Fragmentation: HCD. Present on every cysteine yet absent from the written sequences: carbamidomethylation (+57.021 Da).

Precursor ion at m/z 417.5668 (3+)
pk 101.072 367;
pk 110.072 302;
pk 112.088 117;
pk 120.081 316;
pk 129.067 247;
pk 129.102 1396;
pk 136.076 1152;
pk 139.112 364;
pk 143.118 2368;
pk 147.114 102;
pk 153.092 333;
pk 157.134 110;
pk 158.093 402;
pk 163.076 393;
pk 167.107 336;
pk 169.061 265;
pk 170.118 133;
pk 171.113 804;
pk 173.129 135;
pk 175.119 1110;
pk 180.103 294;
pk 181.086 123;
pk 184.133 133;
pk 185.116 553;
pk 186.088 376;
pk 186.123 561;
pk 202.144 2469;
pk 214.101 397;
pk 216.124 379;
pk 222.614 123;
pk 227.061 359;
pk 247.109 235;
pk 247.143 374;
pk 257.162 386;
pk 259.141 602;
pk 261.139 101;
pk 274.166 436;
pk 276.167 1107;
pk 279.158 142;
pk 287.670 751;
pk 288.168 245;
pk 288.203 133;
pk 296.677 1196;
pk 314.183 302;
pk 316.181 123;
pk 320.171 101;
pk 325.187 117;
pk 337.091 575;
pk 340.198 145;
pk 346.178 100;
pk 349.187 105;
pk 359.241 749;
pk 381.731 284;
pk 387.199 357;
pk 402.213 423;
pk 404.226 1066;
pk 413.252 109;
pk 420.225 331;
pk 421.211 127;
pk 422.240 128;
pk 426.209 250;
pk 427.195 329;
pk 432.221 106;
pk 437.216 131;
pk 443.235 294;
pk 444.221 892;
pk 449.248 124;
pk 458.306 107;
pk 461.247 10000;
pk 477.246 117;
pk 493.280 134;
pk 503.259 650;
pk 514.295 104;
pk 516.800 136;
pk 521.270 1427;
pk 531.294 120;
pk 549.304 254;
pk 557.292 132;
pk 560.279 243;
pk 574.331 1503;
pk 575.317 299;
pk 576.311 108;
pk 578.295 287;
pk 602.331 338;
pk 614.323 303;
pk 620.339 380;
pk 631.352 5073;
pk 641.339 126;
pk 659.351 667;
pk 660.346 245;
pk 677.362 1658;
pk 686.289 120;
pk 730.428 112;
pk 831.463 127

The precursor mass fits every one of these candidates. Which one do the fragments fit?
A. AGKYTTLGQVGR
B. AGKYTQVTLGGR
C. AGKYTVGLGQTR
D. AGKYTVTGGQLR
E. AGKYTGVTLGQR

C fits best.

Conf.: very strong, 99%
Fragment assignments: 175.119 -> y1; 276.167 -> y2; 404.226 -> y3; 461.247 -> y4; 574.331 -> y5; 287.670 -> y5^2; 631.352 -> y6; 316.181 -> y6^2; 730.428 -> y7; 831.463 -> y8; 129.067 -> b2; 257.162 -> b3; 420.225 -> b4; 521.270 -> b5; 261.139 -> b5^2; 620.339 -> b6; 677.362 -> b7; 158.093 -> y1-17; 259.141 -> y2-17; 387.199 -> y3-17; 443.235 -> y4-18; 444.221 -> y4-17; 222.614 -> y4-17^2; 279.158 -> y5-17^2; 614.323 -> y6-17; 402.213 -> b4-18; 503.259 -> b5-18; 602.331 -> b6-18; 659.351 -> b7-18; 101.072 -> a2; 493.280 -> a5; 143.118 -> internal-GL-28; 171.113 -> internal-GL; 186.088 -> internal-GQ; 186.123 -> internal-GK; 349.187 -> internal-GKY; 421.211 -> internal-YTVG; 112.088 -> imm R-17; 136.076 -> imm Y